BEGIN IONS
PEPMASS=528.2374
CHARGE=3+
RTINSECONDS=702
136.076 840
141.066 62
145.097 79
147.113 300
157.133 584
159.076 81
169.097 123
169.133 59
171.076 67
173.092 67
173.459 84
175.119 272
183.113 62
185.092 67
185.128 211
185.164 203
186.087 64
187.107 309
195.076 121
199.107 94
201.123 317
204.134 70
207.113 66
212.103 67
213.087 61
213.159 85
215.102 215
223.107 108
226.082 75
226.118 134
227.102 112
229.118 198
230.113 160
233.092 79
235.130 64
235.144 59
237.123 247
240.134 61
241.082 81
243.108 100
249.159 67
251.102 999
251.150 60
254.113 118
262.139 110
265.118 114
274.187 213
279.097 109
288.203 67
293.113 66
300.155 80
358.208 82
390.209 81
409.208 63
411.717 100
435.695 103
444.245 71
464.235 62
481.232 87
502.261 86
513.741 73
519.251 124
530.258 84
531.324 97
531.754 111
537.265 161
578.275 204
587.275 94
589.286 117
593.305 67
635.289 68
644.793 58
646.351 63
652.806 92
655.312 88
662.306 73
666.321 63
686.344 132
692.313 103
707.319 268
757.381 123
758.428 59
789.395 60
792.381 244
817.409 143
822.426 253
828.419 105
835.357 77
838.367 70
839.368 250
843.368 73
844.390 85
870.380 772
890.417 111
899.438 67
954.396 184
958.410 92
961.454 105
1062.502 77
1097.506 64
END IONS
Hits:
* DYNQTADEDKEVR - 99%
Modifications: none; Elemental formula: C64H99N19O28; Theoretical neutral mass: 1581.6907 Da; Precursor mass error: -0.2 ppm; Explained intensity: 24%; Residues whose order the peaks leave open: D1-Y2, N3-Q4, D7-E8, K10-E11
Fragment assignments: 136.08 Y immonium, 175.12 y1, 251.10 a2, 274.19 y2, 279.10 b2, 481.23 y8(2+), 531.32 y4, 531.75 y9(2+), 587.28 y10-17(2+), 646.35 y5, 652.81 y11(2+), 757.38 y6-18, 890.42 y7, 961.45 y8, 1062.50 y9

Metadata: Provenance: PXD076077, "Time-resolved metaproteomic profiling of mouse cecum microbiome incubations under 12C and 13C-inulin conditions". The sample was digested using trypsin. The instrument in this experiment was Orbitrap Fusion; ions were fragmented by HCD.